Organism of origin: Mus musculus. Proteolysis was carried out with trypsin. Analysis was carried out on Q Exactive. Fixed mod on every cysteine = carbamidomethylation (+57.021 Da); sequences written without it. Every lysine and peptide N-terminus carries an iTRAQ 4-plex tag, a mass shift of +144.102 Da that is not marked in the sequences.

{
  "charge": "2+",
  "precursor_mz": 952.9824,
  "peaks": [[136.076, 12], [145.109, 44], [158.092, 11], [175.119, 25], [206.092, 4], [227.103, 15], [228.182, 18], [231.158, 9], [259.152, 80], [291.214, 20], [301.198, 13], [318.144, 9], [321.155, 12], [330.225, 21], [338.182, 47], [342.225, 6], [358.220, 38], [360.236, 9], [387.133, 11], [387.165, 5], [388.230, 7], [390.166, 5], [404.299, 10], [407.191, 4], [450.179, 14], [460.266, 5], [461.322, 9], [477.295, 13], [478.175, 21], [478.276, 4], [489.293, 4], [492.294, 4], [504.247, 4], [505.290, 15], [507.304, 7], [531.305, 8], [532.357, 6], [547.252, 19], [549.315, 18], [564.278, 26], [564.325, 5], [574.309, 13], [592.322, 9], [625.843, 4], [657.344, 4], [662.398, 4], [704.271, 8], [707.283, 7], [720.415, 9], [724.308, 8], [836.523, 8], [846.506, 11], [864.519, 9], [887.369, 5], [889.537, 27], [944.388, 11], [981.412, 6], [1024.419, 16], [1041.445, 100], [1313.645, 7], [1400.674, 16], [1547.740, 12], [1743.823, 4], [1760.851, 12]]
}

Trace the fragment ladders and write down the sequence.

Precursor: m/z 952.9824; charge: 2+; neutral mass: 1903.950 Da.

In the y series, reading runs from the C-terminus and begins at water plus a proton (19.018):
y1 175.119: +156.101 = R
y2 338.182: +163.063 = Y
y4 564.278: +226.096 = tentatively E + P, order unknown
y5 724.308: +160.030 = C(+57.02)
y6 887.369: +163.061 = Y
y7 944.388: +57.019 = G
y8 1041.445: +97.057 = P
y9 1313.645: +272.200 = K(+144.10)
y10 1400.674: +87.029 = S
y11 1547.740: +147.066 = F
Intact peptide (MH+) less the final y ion: 357.22 = tentatively G + R, or N + V, after taking off the terminal +144.10, order unknown

b ladder (N-terminus first), start = proton (1.007):
b1 259.152: +258.145 = N with the terminal +144.10
b2 358.220: +99.068 = V
b3 505.290: +147.070 = F
b4 592.322: +87.032 = S
b5 864.519: +272.197 = K(+144.10)

The steps fix NVFSKPGYC{226.096}YR, where a mass stands for residues that they leave open.

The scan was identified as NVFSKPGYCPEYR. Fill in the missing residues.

226.096: PE, 226.095 by calculation
Its calculated mass is 1903.949 Da, and the precursor gives 1903.950.

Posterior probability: 0.99
Assignments: {"136.076": "Y immonium", "145.109": "cleaved tag", "158.092": "y1-NH3", "175.119": "y1", "227.103": "int PE", "231.158": "a1", "259.152": "b1", "318.144": "int PGY", "321.155": "y2-NH3", "330.225": "a2", "338.182": "y2", "342.225": "int SK-H2O", "358.220": "b2", "360.236": "int SK", "387.133": "int CPE", "390.166": "int PEY", "477.295": "a3", "478.175": "int PGYC", "489.293": "int FSK-H2O", "505.290": "b3", "507.304": "int FSK", "547.252": "y4-NH3", "564.278": "y4", "564.325": "a4", "574.309": "b4-H2O", "592.322": "b4", "704.271": "int PGYCPE", "707.283": "y5-NH3", "724.308": "y5", "836.523": "a5", "846.506": "b5-H2O", "864.519": "b5", "887.369": "y6", "944.388": "y7", "1024.419": "y8-NH3", "1041.445": "y8", "1313.645": "y9", "1400.674": "y10", "1547.740": "y11"}